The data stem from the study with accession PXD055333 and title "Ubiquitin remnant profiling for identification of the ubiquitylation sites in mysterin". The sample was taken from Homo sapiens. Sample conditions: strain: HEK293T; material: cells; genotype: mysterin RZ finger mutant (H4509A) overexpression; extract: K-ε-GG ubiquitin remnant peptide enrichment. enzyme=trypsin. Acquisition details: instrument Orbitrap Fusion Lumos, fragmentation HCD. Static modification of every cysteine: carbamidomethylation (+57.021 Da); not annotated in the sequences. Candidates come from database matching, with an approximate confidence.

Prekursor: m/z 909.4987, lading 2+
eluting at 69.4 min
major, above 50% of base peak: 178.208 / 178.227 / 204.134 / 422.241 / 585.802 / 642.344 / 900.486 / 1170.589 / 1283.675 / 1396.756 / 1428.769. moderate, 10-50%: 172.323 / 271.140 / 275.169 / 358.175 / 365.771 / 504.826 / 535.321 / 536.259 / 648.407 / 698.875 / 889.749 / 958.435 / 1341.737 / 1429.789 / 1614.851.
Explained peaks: [(204.134, "y2"), (275.169, "y3"), (422.241, "y4"), (535.321, "y5"), (648.407, "y6"), (1341.737, "y12"), (1428.769, "y13"), (958.435, "b7"), (536.259, "b8(2+)"), (1170.589, "b9"), (585.802, "b9(2+)"), (1283.675, "b10"), (642.344, "b10(2+)"), (1396.756, "b11"), (698.875, "b11(2+)"), (1614.851, "b13"), (900.486, "p-H2O(2+)")]
Proposed peptide: FK[GG]SHTDQLVLIFAGK
Estimated confidence: 99%
Runners-up: -
Chemical formula: C84H132N22O23
Calculated monoisotopic mass: 1816.9836 Da
Precursor error: -0.4 ppm
Intensity explained: 72%
Backbone bonds with an ion: 9 of 14
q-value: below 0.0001
Source protein: Ubiquilin-1 (UBQLN1, Q9UMX0)
Species: Homo sapiens
Measured neutral mass: 1816.983 Da